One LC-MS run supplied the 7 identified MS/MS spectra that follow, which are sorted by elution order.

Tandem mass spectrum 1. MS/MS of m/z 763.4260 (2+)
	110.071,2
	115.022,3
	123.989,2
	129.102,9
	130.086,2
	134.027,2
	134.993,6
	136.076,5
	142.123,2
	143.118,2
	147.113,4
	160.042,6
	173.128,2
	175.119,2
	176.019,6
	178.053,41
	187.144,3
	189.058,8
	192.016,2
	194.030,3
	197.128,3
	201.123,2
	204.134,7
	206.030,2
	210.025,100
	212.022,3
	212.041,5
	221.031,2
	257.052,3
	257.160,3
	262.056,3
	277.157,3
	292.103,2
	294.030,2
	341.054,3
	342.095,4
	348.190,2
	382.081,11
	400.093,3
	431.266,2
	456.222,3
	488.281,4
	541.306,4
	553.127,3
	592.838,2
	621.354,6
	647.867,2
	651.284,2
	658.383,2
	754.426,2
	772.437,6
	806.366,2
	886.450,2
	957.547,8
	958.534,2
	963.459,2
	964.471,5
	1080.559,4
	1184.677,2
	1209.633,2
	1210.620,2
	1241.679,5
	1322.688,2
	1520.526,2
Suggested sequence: GGGIGGGIGKGGGIGGGIGK
Est. probability: 99%
Also possible: none in contention
PTMs: none
From protein: Transmembrane protein (KRATOS, Q9LW52)
Peaks accounted for: 129.102 = y1-H2O; 957.547 = y12; 204.134 = y2; 621.354 = y16(2+); 772.437 = y10; 1241.679 = y16; 147.113 = y1; 488.281 = y6; 456.222 = b7; 754.426 = b10; 592.838 = y15(2+); 1184.677 = y15; 431.266 = y5; 1209.633 = b17; 130.086 = y1-NH3; 658.383 = y8

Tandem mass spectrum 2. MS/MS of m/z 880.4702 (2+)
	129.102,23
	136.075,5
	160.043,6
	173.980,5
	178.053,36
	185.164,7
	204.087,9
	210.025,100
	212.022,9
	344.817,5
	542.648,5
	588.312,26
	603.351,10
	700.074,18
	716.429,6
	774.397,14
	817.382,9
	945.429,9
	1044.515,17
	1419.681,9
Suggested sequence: IVKDFIVQGGDPTGTGR
Est. probability: 90%
Also possible: none in contention
PTMs: none
From protein: Peptidyl-prolyl cis-trans isomerase CYP18-2 (CYP18-2, Q9SIH1)
Location: 54-70
Peaks accounted for: 588.312 = y6; 1044.515 = y11; 774.397 = y15(2+); 603.351 = b5; 817.382 = y9; 1419.681 = y14; 945.429 = y10; 185.164 = a2; 716.429 = b6

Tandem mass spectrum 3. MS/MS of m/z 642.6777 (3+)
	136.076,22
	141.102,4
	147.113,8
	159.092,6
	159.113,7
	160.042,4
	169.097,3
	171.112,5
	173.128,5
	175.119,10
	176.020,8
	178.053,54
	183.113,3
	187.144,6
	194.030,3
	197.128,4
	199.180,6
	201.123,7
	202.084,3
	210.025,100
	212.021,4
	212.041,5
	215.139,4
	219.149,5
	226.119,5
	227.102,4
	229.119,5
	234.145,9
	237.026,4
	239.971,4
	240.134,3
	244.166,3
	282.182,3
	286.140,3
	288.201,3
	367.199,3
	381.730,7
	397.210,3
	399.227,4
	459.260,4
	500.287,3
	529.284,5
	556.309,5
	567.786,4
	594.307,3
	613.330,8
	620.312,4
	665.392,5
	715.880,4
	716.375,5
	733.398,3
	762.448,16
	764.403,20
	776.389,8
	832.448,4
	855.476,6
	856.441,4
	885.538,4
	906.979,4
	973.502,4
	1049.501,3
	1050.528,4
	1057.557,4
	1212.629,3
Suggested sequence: LGIDPPKGVLC[+57.0215]YGPPGTGK
Est. probability: 95%
Also possible: none in contention
PTMs: carbamidomethylation on C11
From protein: 26S proteasome regulatory subunit 7 homolog A (RPT1A, Q9SSB5)
Location: 197-215
Peaks accounted for: 136.076 = Y immonium; 764.403 = y15(2+); 613.330 = y7; 147.113 = y1; 776.389 = y8; 556.309 = y6; 171.112 = b2; 715.880 = y14(2+); 906.979 = y18(2+); 399.227 = b4; 459.260 = y5; 286.140 = int. GID; 594.307 = y12-H2O(2+); 1049.501 = y10

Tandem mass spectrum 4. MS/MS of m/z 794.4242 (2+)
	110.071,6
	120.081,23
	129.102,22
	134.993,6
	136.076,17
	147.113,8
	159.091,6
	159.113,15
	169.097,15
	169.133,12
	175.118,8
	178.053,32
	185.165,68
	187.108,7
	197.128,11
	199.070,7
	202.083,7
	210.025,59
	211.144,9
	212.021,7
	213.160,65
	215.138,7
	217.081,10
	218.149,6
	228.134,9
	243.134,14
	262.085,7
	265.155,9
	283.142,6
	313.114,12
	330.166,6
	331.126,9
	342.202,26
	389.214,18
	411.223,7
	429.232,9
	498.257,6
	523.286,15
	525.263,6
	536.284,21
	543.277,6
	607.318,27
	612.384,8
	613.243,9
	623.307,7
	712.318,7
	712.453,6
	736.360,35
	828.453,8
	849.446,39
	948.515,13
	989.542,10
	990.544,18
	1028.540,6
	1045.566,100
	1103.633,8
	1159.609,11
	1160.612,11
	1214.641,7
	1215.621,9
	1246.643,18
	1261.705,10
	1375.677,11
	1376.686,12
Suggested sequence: VLESNPVLEAFGNAK
Est. probability: 99%
Also possible: none in contention
PTMs: none
Peaks accounted for: 1045.566 = y10; 185.165 = a2; 213.160 = b2; 849.446 = y8; 736.360 = y7; 607.318 = y6; 342.202 = b3; 120.081 = F immonium; 129.102 = y1-H2O; 536.284 = y5; 1246.643 = y12; 389.214 = y4; 523.286 = y10(2+); 243.134 = int. LE; 948.515 = y9; 313.114 = int. ESN-H2O; 1376.686 = y13 isotope; 169.133 = int. PV-CO; 1375.677 = y13; 1160.612 = y11 isotope; 1159.609 = y11; 197.128 = int. PV; 217.081 = int. ES; 429.232 = b4; 331.126 = int. ESN; 147.113 = y1; 411.223 = b4-H2O; 202.083 = int. SN; 199.070 = int. ES-H2O; 215.138 = int. LE-CO; 623.307 = b6-NH3; 1028.540 = y10-NH3; 543.277 = b5; 218.149 = y2; 330.166 = int. LES; 525.263 = b5-H2O

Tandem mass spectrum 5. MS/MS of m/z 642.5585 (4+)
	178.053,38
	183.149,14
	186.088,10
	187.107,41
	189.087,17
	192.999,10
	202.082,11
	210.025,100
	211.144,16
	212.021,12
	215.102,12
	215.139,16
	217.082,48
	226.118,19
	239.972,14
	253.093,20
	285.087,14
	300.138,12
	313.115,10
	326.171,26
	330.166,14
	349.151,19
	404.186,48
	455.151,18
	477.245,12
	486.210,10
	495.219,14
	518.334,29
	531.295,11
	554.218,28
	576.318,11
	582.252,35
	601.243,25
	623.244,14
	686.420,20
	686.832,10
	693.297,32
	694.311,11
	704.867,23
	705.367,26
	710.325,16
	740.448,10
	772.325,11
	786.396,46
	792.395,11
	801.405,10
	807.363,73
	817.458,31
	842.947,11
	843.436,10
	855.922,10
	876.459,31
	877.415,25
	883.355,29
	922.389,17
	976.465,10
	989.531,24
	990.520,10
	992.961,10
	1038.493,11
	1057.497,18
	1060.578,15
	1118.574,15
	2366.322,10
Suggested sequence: DHSDVSNQLYANYAIGKDVQAMK
Est. probability: 99%
Also possible: none in contention
PTMs: none
Peaks accounted for: 786.396 = y14(2+); 876.459 = y8; 883.355 = b8; 554.218 = b5; 705.367 = y13(2+) isotope; 989.531 = y9; 704.867 = y13(2+); 253.093 = b2; 349.151 = int. YAN; 455.151 = b4; 1060.578 = y10; 623.244 = b6-H2O; 477.245 = y4; 576.318 = y5; 842.947 = y15(2+)

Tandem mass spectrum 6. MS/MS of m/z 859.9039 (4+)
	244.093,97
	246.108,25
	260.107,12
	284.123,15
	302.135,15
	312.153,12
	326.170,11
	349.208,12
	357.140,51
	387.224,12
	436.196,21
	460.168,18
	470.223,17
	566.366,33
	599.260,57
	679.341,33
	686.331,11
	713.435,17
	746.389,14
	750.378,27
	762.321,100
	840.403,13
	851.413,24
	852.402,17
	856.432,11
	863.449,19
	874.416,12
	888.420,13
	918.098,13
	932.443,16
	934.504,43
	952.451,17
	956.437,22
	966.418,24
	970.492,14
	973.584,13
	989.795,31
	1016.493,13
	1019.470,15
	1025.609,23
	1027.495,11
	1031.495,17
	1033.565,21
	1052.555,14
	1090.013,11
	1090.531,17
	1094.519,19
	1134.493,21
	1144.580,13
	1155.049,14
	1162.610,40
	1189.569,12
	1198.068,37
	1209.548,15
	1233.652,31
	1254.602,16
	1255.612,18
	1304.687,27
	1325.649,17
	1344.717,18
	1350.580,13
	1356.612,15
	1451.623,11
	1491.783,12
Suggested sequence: [+42.0106]-ADQLTDDQISEFKEAFSLFDKDGDGC[+57.0215]ITTK
Est. probability: 90%
Also possible: none in contention
PTMs: acetylation on the N-terminus and carbamidomethylation on C26
Peaks accounted for: 357.140 = b3; 1198.068 = y21(2+); 679.341 = y6; 989.795 = y26(3+); 966.418 = y9; 1094.519 = y10; 460.168 = int. TDDQ; 952.451 = y17(2+); 470.223 = b4; 852.402 = y15(2+); 1254.602 = y22(2+); 1209.548 = y11; 1356.612 = y12; 1016.493 = y18(2+); 1189.569 = y21-NH3(2+); 349.208 = y3; 1027.495 = y27(3+); 1090.013 = y19(2+)

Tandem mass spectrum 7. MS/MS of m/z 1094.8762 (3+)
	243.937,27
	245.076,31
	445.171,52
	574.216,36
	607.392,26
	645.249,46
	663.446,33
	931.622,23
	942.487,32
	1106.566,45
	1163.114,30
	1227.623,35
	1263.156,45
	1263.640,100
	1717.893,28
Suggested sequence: [-17.0265]-QAFDEAIAELDTLGEESYKDSTLIMQLLR
Est. probability: 90%
Also possible: none in contention
PTMs: cyclisation to pyroglutamate on the N-terminus
Peaks accounted for: 445.171 = b4; 645.249 = b6; 1106.566 = y19(2+); 1263.156 = y22(2+); 574.216 = b5; 1227.623 = y21(2+); 245.076 = int. DE; 1163.114 = y20(2+)

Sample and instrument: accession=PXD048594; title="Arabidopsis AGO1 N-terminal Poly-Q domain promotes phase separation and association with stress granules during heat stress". This sample is of Arabidopsis thaliana origin. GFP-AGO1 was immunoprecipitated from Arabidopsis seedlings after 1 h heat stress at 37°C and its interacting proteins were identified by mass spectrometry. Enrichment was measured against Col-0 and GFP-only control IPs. Conditions of this sample: material: seedlings, GFP immunoprecipitate. Protein cleavage by trypsin. Which instrument? Q Exactive Plus.